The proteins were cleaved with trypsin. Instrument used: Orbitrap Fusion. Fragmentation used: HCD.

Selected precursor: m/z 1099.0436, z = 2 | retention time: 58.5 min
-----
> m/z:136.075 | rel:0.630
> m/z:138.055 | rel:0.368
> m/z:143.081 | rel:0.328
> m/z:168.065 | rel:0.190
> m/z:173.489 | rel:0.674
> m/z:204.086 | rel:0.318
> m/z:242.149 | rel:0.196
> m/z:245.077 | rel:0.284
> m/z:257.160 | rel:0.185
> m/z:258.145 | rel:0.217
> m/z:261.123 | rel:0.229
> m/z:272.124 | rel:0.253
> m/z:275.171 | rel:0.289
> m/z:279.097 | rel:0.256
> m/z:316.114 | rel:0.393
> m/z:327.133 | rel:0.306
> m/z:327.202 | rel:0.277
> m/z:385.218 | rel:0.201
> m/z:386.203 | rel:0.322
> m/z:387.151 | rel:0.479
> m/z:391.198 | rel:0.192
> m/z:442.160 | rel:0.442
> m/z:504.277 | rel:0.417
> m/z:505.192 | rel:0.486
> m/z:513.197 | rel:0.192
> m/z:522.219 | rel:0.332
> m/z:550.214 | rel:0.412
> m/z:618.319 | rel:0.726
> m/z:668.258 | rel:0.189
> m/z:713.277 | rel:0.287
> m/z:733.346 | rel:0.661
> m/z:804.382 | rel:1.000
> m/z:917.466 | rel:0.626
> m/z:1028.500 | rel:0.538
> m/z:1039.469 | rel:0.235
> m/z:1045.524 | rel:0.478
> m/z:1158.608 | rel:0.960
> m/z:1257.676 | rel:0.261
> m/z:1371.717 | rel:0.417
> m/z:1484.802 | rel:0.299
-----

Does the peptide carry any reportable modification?
No, nothing to report.

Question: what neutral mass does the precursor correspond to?
2196.073 Da, the result of (m/z minus 1.00728) times 2.

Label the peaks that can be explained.
y2	275.171
y4	504.277
y5	618.319
y6	733.346
y7	804.382
y8	917.466
y9	1045.524
y10	1158.608
y11	1257.676
y12	1371.717
y13	1484.802
b2	143.081
b3	272.124
b4	387.151
b5	550.214
b6	713.277
b9	1039.469
y2-H2O	257.160
y2-NH3	258.145
y3-H2O	385.218
y3-NH3	386.203
y9-NH3	1028.500
a5	522.219
internal IQ	242.149
internal ED	245.077
internal DY	279.097
internal AED	316.114
internal YY	327.133
internal LNV	327.202
internal YLN	391.198
internal DYY	442.160
imm Y	136.075

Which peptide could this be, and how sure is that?
AAEDYYLNVIQIADNTQQK - 99%

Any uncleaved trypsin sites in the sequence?
No missed cleavages.

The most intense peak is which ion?
It is y7 at m/z 804.382: the last 7 residues (ADNTQQK), charge 1+.

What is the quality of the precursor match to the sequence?
The expected m/z is 1099.0422, making the error +1.3 ppm.